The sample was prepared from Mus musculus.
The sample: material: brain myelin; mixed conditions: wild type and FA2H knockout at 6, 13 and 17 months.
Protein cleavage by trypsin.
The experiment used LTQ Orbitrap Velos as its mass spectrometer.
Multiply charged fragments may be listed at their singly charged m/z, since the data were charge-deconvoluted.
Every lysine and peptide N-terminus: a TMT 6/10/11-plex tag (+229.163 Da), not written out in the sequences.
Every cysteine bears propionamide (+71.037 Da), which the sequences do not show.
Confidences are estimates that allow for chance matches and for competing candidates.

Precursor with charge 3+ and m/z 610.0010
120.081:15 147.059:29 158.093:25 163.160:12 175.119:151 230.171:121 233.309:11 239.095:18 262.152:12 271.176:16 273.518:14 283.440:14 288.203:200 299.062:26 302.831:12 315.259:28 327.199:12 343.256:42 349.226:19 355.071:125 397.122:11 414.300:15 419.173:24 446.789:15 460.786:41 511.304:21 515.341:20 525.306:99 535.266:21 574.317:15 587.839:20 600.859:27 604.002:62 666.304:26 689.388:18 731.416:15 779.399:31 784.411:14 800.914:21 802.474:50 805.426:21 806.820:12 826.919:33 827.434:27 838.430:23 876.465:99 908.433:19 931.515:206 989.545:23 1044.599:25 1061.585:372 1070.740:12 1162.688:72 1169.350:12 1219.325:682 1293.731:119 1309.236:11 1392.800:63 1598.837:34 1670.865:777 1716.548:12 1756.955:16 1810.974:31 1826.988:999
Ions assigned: y1 +R = 175.119 | y2 +S = 262.152 | y4 +VC = 535.266 | y5 +M = 666.304 | y6 +L = 779.399 | y7 +E = 908.433 | b4^2+ = 460.786 | b5^2+ +E = 525.306 | b6 +L = 1162.688 | b7 +M = 1293.731 | b8 +V = 1392.800 | b10^2+ +CS = 827.434 | y1-NH3 = 158.093 | y3-NH3 = 419.173 | precursor-H2O^3+ = 604.002 | imm(F) = 120.081 | whole tag = 230.171
Putative IDs:
1. GKFEELMVCSR 99%
Modified residues: only the fixed ones
Calculated mass: 1826.9789 Da
Error: +1.3 ppm
Intensity explained: 18%
Cleavages seen: 7 of 10
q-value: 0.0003
Measured neutral mass: 1826.981 Da
Stretches of unproven order: G1-E4